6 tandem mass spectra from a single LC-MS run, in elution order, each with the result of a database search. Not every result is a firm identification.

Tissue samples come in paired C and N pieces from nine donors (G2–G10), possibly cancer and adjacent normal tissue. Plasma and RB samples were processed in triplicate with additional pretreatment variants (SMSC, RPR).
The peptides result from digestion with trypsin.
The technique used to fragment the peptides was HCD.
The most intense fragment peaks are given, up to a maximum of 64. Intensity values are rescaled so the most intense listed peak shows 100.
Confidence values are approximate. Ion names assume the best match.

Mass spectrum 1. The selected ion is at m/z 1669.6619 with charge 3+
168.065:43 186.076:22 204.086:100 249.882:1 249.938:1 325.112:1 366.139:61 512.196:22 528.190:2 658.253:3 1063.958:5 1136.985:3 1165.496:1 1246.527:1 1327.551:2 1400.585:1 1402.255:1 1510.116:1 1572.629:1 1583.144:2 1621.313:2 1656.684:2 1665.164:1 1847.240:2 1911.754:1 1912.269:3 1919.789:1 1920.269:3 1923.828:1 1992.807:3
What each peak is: no ion series assigned
Suggested sequence: not identified

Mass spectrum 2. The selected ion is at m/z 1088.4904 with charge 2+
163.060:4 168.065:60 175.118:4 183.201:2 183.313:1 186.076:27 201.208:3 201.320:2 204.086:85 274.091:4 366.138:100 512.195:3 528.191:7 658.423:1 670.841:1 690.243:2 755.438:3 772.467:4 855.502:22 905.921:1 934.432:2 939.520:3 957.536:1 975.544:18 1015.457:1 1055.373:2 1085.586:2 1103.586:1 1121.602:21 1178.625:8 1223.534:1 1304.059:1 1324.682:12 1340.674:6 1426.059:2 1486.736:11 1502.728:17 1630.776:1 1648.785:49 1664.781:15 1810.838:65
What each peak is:
  175.118 y1
  658.423 y6
  168.065 HexNAc-2H2O oxonium
  186.076 HexNAc-H2O oxonium
  204.086 HexNAc oxonium
  366.138 HexHexNAc oxonium
  512.195 HexHexNAcFuc oxonium
  528.191 Hex2HexNAc oxonium
  670.841 Y3++
  772.467 Y0
  975.544 Y1
  1121.602 Y1+Fuc
  1178.625 Y2
  1324.682 Y2+Fuc
  1340.674 Y3
  1502.728 Y4
  1664.781 Y5
Suggested sequence: N[Glycan:HexNAc3Hex4Fuc1]GTLVIR
Certainty: 90%

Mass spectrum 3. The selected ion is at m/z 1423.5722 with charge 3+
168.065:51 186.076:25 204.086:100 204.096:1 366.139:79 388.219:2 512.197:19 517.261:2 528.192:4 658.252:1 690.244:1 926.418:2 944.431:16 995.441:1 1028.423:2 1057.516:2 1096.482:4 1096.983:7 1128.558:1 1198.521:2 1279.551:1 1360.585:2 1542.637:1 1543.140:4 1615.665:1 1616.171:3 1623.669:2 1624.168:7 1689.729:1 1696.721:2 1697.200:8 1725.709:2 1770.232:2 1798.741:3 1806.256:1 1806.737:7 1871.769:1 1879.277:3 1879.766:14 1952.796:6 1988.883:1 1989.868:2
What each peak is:
  388.219 y4
  517.261 y5
  944.431 y9
  1057.516 y10
  1128.558 y11
  926.418 y9-H2O
  1028.423 b9-NH3
  168.065 HexNAc-2H2O oxonium
  186.076 HexNAc-H2O oxonium
  204.086 HexNAc oxonium
  366.139 HexHexNAc oxonium
  512.197 HexHexNAcFuc oxonium
  528.192 Hex2HexNAc oxonium
  1096.482 Y1++
  1988.883 Y0
  1096.983 Y1++ isotope
Suggested sequence: WNNTGC[Carbamidomethyl]QALPSQDEGPSK, glycosylated (about 2280 Da of glycan, composition uncertain)
Certainty: 90%

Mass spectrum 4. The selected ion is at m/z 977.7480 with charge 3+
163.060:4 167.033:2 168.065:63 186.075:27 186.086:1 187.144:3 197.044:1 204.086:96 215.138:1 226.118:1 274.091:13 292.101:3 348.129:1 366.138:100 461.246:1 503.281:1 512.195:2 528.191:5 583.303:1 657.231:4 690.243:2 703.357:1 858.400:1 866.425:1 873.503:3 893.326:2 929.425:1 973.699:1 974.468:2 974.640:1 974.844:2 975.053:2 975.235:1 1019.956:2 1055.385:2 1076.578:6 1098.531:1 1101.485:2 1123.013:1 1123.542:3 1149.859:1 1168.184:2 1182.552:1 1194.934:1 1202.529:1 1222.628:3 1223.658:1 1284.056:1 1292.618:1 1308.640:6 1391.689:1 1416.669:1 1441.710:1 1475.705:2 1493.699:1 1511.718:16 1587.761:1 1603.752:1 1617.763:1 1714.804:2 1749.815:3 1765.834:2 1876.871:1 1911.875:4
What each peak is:
  503.281 y5
  703.357 y7
  866.425 y8
  1123.542 y11
  186.086 b2
  168.065 HexNAc-2H2O oxonium
  186.075 HexNAc-H2O oxonium
  204.086 HexNAc oxonium
  366.138 HexHexNAc oxonium
  528.191 Hex2HexNAc oxonium
  1019.956 Y4++
  1308.640 Y0
  1511.718 Y1
  1714.804 Y2
  1876.871 Y3
Suggested sequence: NASGIYAEIDGAK, glycosylated (about 1623 Da of glycan, composition uncertain)
Certainty: 90%

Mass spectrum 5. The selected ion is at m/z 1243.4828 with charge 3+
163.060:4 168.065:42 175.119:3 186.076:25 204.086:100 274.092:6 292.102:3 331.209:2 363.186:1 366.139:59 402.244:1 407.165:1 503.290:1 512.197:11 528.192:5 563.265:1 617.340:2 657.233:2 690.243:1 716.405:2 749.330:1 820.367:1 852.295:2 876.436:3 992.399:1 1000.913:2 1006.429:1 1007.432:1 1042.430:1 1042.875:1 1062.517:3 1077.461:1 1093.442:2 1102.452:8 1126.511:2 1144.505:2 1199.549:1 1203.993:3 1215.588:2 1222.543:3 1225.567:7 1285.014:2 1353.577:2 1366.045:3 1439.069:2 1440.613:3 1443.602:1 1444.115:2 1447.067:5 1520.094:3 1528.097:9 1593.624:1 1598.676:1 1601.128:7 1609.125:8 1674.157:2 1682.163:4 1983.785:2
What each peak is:
  175.119 y1
  331.209 y3
  402.244 y4
  503.290 y5
  617.340 y6
  716.405 y7
  876.436 y8
  1062.517 y9
  1222.543 y10
  1353.577 y11
  1440.613 y12
  1598.676 y14
  168.065 HexNAc-2H2O oxonium
  186.076 HexNAc-H2O oxonium
  204.086 HexNAc oxonium
  366.139 HexHexNAc oxonium
  512.197 HexHexNAcFuc oxonium
  528.192 Hex2HexNAc oxonium
  1000.913 Y0++
  1102.452 Y1++
  1203.993 Y2++
  1285.014 Y3++
  1366.045 Y4++
  1447.067 Y5++
Suggested sequence: QC[Carbamidomethyl]NGTSMC[Carbamidomethyl]WC[Carbamidomethyl]VNTAGVR plus an N-glycan near 1728 Da; its composition is open
Certainty: 90%

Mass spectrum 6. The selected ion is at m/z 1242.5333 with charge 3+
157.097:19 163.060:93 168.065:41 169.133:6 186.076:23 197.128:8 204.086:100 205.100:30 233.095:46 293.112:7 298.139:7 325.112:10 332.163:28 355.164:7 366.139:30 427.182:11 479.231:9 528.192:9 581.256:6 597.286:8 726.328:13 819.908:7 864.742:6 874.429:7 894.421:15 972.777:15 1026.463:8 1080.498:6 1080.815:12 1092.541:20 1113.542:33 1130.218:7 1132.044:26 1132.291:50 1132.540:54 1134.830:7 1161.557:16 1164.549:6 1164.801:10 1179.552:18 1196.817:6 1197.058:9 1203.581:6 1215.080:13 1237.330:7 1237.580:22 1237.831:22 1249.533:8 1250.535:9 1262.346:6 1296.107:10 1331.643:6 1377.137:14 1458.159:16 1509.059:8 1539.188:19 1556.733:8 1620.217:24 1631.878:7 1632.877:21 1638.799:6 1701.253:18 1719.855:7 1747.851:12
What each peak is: no ion series assigned
Suggested sequence: unidentified